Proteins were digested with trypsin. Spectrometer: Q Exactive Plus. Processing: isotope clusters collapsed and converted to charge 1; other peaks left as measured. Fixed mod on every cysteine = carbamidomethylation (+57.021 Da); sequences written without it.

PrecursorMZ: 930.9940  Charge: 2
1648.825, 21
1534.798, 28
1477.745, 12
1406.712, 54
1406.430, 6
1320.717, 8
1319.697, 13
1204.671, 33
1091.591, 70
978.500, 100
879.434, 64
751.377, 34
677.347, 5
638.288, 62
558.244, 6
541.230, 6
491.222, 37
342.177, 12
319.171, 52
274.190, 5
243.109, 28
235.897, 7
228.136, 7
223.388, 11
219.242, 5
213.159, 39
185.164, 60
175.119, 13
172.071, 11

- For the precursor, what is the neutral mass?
  Neutral mass = 2 × (m/z − 1.00728) = 1859.973 Da.

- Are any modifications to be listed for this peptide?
  No, there is none to report.

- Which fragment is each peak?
  175.12,y1
319.17,y3
491.22,y5
638.29,y6
751.38,y7
879.43,y8
978.50,y9
1091.59,y10
1204.67,y11
1319.70,y12
1406.71,y13
1477.75,y14
1534.80,y15
1648.83,y16
213.16,b2
185.16,a2
172.07,int. NG
228.14,int. IN
243.11,int. NGA

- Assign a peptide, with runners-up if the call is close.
  1) VINGASDLLVQIFGDSGR (high)

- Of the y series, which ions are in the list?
  y1, y3, y5, y6, y7, y8, y9, y10, y11, y12, y13, y14, y15 and y16.